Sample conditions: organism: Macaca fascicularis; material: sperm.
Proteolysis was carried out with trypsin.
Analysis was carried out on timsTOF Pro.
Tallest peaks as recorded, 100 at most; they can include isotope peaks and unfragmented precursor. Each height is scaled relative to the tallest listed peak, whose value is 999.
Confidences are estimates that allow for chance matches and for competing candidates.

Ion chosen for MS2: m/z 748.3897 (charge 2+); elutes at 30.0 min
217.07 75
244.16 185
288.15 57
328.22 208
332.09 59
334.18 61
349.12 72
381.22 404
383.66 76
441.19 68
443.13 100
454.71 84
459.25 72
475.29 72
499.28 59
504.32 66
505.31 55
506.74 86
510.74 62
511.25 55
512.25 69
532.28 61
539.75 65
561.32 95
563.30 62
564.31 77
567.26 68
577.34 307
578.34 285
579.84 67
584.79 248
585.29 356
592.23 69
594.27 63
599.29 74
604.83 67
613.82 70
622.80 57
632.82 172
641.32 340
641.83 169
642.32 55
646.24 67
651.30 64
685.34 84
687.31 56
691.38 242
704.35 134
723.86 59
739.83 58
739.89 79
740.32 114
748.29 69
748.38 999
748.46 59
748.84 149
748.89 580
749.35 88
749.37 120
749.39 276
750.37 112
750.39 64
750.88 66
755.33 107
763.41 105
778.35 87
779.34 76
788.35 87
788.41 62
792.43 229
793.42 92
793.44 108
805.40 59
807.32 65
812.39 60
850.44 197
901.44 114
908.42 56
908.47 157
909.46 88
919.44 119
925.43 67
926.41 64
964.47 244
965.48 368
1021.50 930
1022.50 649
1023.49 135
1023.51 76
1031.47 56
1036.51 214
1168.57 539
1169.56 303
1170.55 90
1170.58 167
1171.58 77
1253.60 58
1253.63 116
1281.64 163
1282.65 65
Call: TLLFGGDTNPVHPK
How sure: 99%
Monoisotopic mass: 1494.7831 Da; Mass error: -12.2 ppm; Explained intensity: 43%; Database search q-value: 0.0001
Matched peaks:
mz,ion
244.16,y2
381.22,y3
577.34,y5
691.38,y6
792.43,y7
964.47,y9
1021.50,y10
511.25,y10^2
1168.57,y11
584.79,y11^2
1281.64,y12
641.32,y12^2
328.22,b3
475.29,b4
704.35,b7
805.40,b8
919.44,b9
632.82,y12-17^2
901.44,b9-18
739.89,parent-17^2
585.29,y11^2 13C
641.83,y12^2 13C
642.32,y12^2 13C2
793.44,y7 13C
1022.50,y10 13C
1023.51,y10 13C2
1282.65,y12 13C